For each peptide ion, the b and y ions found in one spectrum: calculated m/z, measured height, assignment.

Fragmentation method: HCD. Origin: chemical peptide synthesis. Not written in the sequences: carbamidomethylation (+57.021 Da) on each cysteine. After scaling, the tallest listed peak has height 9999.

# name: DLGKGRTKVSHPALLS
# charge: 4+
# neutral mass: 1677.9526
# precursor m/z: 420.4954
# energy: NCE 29
mass/charge       RelativeIntensity annotation
=====================================================
106.050           4438              y1
110.071           238               imm H
219.134           325               y2
229.118           497               b2
314.182           84                b6++
393.891           438               b11+++
412.237           257               y8++
414.235           318               b4
426.242           1910              b12+++
449.921           9999              b13+++
476.285           480               y9++
478.288           2145              b9++
487.616           5131              b14+++
525.311           901               b15+++
590.333           2734              b11++
674.378           1481              b13++
730.920           1703              b14++
END

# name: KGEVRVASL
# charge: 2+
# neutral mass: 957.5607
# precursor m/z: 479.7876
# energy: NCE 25
mass/charge       RelativeIntensity annotation
=====================================================
132.102           558               y1
186.124           198               b2
219.134           839               y2
315.166           283               b3
335.206           258               b6++
370.724           814               b7++
414.235           1204              b4
414.240           1204              b8++
545.341           296               y5
644.409           1140              y6
740.441           615               b7
773.452           1384              y7
830.473           9999              y8
END

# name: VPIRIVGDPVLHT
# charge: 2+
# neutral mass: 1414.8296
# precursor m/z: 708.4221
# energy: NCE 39
mass/charge       RelativeIntensity annotation
=====================================================
120.066           112               y1
197.128           608               b2
257.124           3786              y2
310.213           246               b3
339.737           37                b6++
341.182           45                y6++
370.208           484               y3
425.761           594               b8++
466.314           669               b4
469.277           33                y4
474.287           302               b9++
523.821           27                b10++
566.330           363               y5
579.398           197               b5
648.893           31                b12++
678.466           176               b6
735.488           242               b7
850.515           9999              b8
947.567           447               b9
1046.636          1120              b10
1159.720          948               b11
END

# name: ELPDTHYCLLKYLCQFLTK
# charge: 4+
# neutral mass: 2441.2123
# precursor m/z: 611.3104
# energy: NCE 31
mass/charge       RelativeIntensity annotation
=====================================================
147.113           1738              y1
243.134           1925              b2
248.160           2389              y2
361.245           581               y3
508.313           550               y4
600.826           1196              y9++
629.660           492               y14+++
636.372           576               y5
657.368           507               y10++
663.343           1778              y15+++
701.685           2463              y16+++
713.910           538               y11++
734.036           9999              y17+++
793.925           1019              y12++
796.402           3420              y6
875.457           1987              y13++
909.486           2405              y7
943.986           367               y14++
994.510           435               y15++
1052.024          514               y16++
1072.550          2971              y8
1200.645          1108              y9
END

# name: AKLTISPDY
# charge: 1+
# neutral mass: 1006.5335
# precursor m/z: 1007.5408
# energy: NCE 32
mass/charge       RelativeIntensity annotation
=====================================================
200.139           3391              b2
297.108           1318              y2
313.223           2556              b3
394.161           9999              y3
414.271           5019              b4
481.193           6938              y4
527.355           4865              b5
614.387           6816              b6
695.325           616               y6
711.440           462               b7
808.409           720               y7
826.467           1566              b8
END

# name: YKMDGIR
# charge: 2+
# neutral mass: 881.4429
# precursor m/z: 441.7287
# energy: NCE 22
mass/charge       RelativeIntensity annotation
=====================================================
175.119           205               y1
292.166           2600              b2
345.224           978               y3
360.197           2439              y6++
423.206           418               b3
460.251           1300              y4
538.233           353               b4
591.292           9999              y5
708.339           125               b6
719.387           570               y6
END

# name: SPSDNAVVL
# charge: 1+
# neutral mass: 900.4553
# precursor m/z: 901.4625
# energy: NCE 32
mass/charge       RelativeIntensity annotation
=====================================================
185.092           1224              b2
231.170           242               y2
272.124           541               b3
387.151           2196              b4
501.194           2407              b5
572.231           9999              b6
671.299           5180              b7
770.368           1442              b8
END

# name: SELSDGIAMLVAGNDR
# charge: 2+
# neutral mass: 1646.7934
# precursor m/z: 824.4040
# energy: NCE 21
mass/charge       RelativeIntensity annotation
=====================================================
175.119           277               y1
217.082           1391              b2
290.146           155               y2
330.166           1153              b3
404.189           570               y3
417.198           742               b4
461.210           4262              y4
532.247           6044              y5
589.246           936               b6
631.316           4565              y6
659.825           524               y13++
702.330           3645              b7
716.367           1941              y14++
744.400           3630              y7
773.368           2091              b8
875.440           4389              y8
904.408           1914              b9
946.477           9999              y9
1017.492          1994              b10
1059.562          825               y10
1116.561          3938              b11
1116.583          3938              y11
1187.598          1413              b12
1231.610          1277              y12
1244.619          158               b13
1318.642          1460              y13
1431.726          114               y14
END

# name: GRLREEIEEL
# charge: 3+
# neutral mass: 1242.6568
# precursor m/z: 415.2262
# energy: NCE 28
mass/charge       RelativeIntensity annotation
=====================================================
132.102           4831              y1
214.130           182               b2
242.161           151               b4++
306.682           890               b5++
371.204           9125              b6++
427.746           3044              b7++
492.267           9999              b8++
556.788           3896              b9++
741.400           216               b6
983.527           245               b8
END

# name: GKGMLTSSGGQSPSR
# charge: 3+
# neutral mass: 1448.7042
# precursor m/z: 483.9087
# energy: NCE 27
mass/charge       RelativeIntensity annotation
=====================================================
175.119           1638              y1
180.106           1557              y3++
186.124           1681              b2
223.622           1579              y4++
262.151           562               y2
287.651           432               y5++
294.662           462               b6++
344.672           394               y7++
359.204           6113              y3
374.186           688               b4
388.188           824               y8++
446.236           9999              y4
487.270           2197              b5
546.261           1014              b12++
574.294           2352              y5
588.317           1919              b6
604.290           420               y12++
631.316           2863              y6
632.801           472               y13++
675.349           1427              b7
688.337           4174              y7
696.849           1522              y14++
762.381           933               b8
775.369           2202              y8
819.403           738               b9
862.401           878               y9
876.424           495               b10
1004.483          576               b11
END

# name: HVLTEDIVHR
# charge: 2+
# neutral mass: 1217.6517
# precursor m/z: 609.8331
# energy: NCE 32
mass/charge       RelativeIntensity annotation
=====================================================
175.119           1181              y1
237.135           6982              b2
312.178           345               y2
350.219           757               b3
411.246           290               y3
435.227           99                y7++
451.266           109               b4
491.769           59                y8++
524.330           1332              y4
541.304           265               y9++
580.309           204               b5
639.357           651               y5
695.336           360               b6
768.400           688               y6
808.420           207               b7
869.448           2729              y7
907.488           175               b8
982.532           9999              y8
1044.547          92                b9
1081.600          1981              y9
END

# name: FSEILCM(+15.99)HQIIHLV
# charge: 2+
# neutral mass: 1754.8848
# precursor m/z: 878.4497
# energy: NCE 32
mass/charge       RelativeIntensity annotation
=====================================================
231.170           1265              y2
235.108           3225              b2
364.150           9999              b3
368.229           7587              y3
477.234           4484              b4
481.313           1792              y4
590.318           1019              b5
638.297           1097              b10++
750.349           1036              b6
763.368           4641              b12++
859.515           1734              y7
1034.443          1167              b8
1162.502          2959              b9
1166.581          2546              y9
1275.586          3051              b10
1279.665          2242              y10
1388.670          3906              b11
END